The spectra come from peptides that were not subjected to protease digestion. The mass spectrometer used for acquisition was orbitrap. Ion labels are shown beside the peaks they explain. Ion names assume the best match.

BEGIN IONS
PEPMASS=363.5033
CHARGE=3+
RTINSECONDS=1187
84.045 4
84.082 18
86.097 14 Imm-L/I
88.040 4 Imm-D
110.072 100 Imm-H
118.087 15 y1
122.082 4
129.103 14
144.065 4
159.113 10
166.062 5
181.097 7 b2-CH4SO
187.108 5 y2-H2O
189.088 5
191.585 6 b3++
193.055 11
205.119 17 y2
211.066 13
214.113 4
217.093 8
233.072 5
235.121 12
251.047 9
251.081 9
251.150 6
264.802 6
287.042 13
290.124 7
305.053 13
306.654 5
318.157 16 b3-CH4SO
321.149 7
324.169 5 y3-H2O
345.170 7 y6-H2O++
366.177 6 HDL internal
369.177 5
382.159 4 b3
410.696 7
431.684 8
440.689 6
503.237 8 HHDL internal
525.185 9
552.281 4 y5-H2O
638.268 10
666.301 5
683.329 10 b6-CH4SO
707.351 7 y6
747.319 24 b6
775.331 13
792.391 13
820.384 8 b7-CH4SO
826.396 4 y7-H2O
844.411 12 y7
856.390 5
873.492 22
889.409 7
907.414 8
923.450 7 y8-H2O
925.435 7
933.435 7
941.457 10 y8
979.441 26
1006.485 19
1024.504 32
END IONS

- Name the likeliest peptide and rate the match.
  1) M[+15.9949]PHHDLHSV 99%

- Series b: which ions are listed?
  b3 and b6.